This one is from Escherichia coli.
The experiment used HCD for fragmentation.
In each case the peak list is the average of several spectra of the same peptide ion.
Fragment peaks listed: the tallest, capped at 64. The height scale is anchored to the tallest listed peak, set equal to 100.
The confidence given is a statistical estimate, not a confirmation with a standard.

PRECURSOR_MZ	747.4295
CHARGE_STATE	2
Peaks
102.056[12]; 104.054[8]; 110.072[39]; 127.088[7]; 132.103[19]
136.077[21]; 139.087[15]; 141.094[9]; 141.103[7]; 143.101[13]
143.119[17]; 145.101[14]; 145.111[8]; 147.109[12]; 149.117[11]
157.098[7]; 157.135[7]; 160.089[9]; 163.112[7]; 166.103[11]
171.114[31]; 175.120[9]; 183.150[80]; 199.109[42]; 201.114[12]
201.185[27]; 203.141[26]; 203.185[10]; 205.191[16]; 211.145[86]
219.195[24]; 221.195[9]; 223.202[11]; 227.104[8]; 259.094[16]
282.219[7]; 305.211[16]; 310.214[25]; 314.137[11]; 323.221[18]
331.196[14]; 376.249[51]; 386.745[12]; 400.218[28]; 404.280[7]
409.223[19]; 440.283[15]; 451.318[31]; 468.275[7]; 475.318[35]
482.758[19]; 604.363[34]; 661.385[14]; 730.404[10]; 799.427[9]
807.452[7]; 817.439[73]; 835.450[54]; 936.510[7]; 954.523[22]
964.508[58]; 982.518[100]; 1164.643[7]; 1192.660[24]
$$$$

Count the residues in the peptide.
Length: 12 residues.

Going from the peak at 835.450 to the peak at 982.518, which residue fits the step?
The gap equals 147.068 and corresponds to phenylalanine (F), which has a residue mass of 147.068.

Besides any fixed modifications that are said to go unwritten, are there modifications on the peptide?
Yes, it has an iTRAQ 8-plex tag on the N-terminus.

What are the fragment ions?
132.103 y1 +L, 203.141 y2 +A, 376.249 b1 +[iTRAQ8plex]-A, 475.318 b2 +V, 604.363 b3 +E, 661.385 b4 +G, 835.450 b6 +SS, 982.518 b7 +F, 1192.660 b9 +PL, 730.404 b5-H2O, 817.439 b6-H2O, 964.508 b7-H2O, 807.452 a6, 954.523 a7, 310.214 PLV internal, 102.056 imm E, 305.211 cleaved tag

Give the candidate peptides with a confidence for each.
[iTRAQ8plex]-AVEGSSFPLVAL (near certain, 99%)

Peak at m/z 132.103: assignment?
m/z 132.103 represents y1, namely the last residue (L), charge 1+.

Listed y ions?
y1 and y2.

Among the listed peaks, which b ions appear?
b1, b2, b3, b4, b6, b7 and b9.